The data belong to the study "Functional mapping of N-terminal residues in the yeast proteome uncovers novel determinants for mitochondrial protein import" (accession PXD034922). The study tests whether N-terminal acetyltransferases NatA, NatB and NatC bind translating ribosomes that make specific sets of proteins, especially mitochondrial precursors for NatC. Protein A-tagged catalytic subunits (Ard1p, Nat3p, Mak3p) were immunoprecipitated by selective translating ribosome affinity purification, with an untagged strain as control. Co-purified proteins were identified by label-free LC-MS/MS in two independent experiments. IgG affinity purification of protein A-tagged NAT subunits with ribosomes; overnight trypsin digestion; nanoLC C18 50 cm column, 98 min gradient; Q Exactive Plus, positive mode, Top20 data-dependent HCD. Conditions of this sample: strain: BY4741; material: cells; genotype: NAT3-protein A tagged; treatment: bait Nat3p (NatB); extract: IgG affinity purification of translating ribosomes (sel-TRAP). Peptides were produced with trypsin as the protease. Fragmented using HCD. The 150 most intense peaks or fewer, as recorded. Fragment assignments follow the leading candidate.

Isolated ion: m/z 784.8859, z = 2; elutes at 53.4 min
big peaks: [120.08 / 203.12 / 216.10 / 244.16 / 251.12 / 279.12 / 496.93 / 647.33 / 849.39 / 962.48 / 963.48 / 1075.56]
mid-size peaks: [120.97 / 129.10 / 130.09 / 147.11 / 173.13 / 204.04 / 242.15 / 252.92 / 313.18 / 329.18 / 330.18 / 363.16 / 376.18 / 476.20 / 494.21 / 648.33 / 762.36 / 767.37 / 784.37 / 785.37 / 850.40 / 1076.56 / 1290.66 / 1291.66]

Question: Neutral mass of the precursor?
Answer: Neutral mass: 1567.757 Da; formula: (m/z − 1.00728) × 2.

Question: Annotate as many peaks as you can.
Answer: y1 +K (147.11), y3 +ND (376.18), y6 +GTL (647.33), y7 +D (762.36), y8 +S (849.39), y9 +L (962.48), y10 +I (1075.56), y12 +SQ (1290.66), b2 +FM (279.12), b4 +SQ (494.21), y1-18 (129.10), y1-17 (130.09), b4-18 (476.20), a2 (251.12), int SQ (216.10), int QI (242.15), int SQI (329.18), imm. F (120.08), y8 M+1 (850.40), y9 M+1 (963.48), y10 M+1 (1076.56), y12 M+1 (1291.66)

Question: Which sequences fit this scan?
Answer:
1. FMSQILSDGTLNDK (prob. 99%)

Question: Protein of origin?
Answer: Ribosome biogenesis protein MAK21 (MAK21, Q12176), residues 273 to 286.